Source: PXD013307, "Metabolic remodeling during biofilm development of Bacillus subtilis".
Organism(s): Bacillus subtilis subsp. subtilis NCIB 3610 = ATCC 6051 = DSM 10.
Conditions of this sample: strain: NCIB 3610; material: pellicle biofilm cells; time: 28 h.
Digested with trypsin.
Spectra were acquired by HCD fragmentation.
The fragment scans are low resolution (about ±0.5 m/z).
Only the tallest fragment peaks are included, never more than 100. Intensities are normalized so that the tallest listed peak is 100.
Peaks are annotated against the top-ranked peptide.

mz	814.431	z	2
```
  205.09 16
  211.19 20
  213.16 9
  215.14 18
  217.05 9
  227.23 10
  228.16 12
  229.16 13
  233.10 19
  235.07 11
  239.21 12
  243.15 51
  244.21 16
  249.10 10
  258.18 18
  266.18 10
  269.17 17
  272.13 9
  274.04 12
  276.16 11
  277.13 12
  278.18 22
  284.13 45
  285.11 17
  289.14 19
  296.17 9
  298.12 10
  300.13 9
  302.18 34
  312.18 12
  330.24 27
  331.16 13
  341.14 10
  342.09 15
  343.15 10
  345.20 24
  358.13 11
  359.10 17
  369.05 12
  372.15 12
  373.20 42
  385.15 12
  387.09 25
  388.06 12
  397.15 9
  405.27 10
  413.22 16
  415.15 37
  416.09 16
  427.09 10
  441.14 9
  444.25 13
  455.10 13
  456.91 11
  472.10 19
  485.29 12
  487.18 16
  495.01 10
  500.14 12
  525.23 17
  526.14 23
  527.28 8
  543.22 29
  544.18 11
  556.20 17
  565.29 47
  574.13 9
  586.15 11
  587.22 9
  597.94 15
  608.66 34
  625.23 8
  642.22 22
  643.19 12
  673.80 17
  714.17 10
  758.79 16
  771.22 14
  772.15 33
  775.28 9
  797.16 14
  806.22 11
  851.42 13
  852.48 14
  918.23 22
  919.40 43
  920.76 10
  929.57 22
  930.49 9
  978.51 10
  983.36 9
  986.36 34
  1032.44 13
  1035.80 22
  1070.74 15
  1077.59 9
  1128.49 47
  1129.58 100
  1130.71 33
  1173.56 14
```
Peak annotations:
b3-H2O 266.18
y2 278.18
b3 284.13
a4 385.15
y3-H2O 397.15
b4 413.22
y3 415.15
b5 500.14
y4-H2O 525.23
y4-NH3 526.14
y4-NH3 isotope 527.28
y4 543.22
y4 isotope 544.18
y9^2 565.29
y10^2 608.66
y5-NH3 625.23
y5 642.22
y5 isotope 643.19
y6 771.22
b9 986.36
y9 1128.49
Suggested sequence: GIIESPLFEVQHMK (99%)
Modified residues: none
Cleavages seen: 8 of 13
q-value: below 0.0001
Organism: Bacillus subtilis